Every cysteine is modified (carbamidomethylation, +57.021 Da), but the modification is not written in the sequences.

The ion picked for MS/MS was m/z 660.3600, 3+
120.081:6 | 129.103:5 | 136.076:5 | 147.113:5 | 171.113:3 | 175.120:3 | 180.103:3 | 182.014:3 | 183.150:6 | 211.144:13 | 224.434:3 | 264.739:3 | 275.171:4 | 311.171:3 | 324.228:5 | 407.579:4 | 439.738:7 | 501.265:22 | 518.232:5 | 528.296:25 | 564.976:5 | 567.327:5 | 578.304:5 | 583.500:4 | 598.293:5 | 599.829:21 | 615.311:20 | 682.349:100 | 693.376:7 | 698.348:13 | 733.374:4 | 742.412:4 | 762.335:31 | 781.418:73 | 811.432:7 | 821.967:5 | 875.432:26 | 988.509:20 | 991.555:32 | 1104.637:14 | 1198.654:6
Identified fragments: 147.113 y1 +K, 275.171 y3 +AG, 501.265 y5 +PE, 615.311 y6 +N, 762.335 y7 +M(ox), 875.432 y8 +L, 988.509 y9 +L, 1198.654 y11 +PL, 599.829 y11^2, 567.327 b5, 682.349 b6 +D, 781.418 b7 +V, 439.738 b8^2 +P, 991.555 b9 +L, 1104.637 b10 +L, 129.103 y1-H2O, 698.348 y7-CH4SO, 811.432 y8-CH4SO, 175.120 b3-H2O^2, 183.150 int IP-CO, 211.144 int IP, 324.228 int PLL
Putative peptide: RIPAEDVPLLLM(ox)NPEAGK
Confidence: 99%
Molecular formula: C87H147N23O27S
Explained intensity: 81%
Bond coverage: 11 of 17
Source protein: DNA-directed RNA polymerase III subunit RPC1 (POLR3A, O14802)
Protein's organism: Homo sapiens
Precursor neutral mass: 1978.058 Da
Stretches of unproven order: R1-E5, P14-E15, A16-G17

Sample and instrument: The sample comes from Homo sapiens. Cleaved with trypsin. Fragmentation type: HCD.